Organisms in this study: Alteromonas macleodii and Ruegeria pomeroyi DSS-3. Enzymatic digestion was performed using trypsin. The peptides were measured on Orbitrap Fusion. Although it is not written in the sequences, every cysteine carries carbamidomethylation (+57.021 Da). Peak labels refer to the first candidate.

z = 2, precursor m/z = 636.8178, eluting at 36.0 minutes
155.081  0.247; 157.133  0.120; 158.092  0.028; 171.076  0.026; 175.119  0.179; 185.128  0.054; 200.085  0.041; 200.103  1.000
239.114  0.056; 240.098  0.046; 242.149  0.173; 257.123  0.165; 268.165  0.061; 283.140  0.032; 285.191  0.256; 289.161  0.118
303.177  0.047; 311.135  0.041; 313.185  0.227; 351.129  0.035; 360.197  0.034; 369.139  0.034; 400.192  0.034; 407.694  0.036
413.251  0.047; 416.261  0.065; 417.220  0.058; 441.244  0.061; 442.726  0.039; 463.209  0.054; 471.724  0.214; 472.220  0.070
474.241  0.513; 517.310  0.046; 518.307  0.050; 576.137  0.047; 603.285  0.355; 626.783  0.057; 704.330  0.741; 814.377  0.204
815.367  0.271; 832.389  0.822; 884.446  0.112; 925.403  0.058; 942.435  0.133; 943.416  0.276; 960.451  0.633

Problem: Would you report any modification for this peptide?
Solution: No modifications to list.

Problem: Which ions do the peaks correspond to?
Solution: y(1) (175.119), y(3) (289.161), y(4) (360.197), y(5) (417.220), y(6) (474.241), y(7) (603.285), y(8) (704.330), y(9) (832.389), y(10) (960.451), b(3) (200.103), b(4) (313.185), b(5) (441.244), y(1)-NH3 (158.092), y(5)-NH3 (400.192), y(9)-H2O (814.377), y(9)-NH3 (815.367), y(9)-H2O²⁺ (407.694), y(10)-H2O (942.435), y(10)-NH3 (943.416), y(10)-H2O²⁺ (471.724), a(4) (285.191), a(5) (413.251), int. AL-CO (157.133), int. AL (185.128), int. LQ (242.149), int. QQ (257.123)

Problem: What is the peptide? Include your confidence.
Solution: GAALQQTEGGAGGR, probability 99%

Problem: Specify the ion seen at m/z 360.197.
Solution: The ion y(4) accounts for m/z 360.197: the last 4 residues (AGGR), charge 1+.

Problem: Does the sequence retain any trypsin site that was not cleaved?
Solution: Count: 0.

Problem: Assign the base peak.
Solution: For m/z 200.103, the assignment is b(3): the first 3 residues (GAA), charge 1+.

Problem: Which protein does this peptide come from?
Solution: Biopolymer transport protein, ExbD/TolR family (SPO3111, Q5LNU2, Ruegeria pomeroyi), residues 2 to 15.